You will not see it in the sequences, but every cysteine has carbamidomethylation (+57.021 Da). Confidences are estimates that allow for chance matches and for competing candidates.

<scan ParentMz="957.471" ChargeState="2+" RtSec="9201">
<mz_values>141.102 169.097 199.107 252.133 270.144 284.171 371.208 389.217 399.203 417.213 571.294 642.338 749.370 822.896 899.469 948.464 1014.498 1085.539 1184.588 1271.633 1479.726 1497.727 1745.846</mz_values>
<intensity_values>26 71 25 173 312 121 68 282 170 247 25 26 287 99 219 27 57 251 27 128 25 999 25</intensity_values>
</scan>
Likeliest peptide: APTFPESVADGTVATWHK
Probability: 0.99
Mods: none
Elemental formula: C87H128N22O27
Source protein: Dihydrolipoyllysine-residue succinyltransferase component of 2-oxoglutarate dehydrogenase complex (sucB, Q88FB0)
Ions assigned: {"141.102": "a2", "169.097": "b2", "199.107": "internal PT", "252.133": "b3-H2O", "270.144": "b3", "284.171": "y2", "389.217": "a4", "399.203": "b4-H2O", "417.213": "b4", "571.294": "y4", "642.338": "y5", "749.370": "y14++", "822.896": "y15++", "899.469": "y8", "948.464": "p-H2O++", "1014.498": "y9", "1085.539": "y10", "1271.633": "y12", "1479.726": "y14-H2O", "1497.727": "y14", "1745.846": "y16"}

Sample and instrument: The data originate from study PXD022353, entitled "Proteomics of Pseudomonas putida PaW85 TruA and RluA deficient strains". The sample is from Pseudomonas putida KT2440. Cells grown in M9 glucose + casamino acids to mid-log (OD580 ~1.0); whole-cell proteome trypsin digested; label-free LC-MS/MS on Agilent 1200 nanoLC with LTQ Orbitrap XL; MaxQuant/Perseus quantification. Sample details: strain: PaW85 (KT2440 isogenic); material: whole cells; genotype: rluA deletion; medium: M9 glucose + casamino acids; time: mid-log phase. Digestion of the proteins employed trypsin. MS instrument: LTQ Orbitrap XL.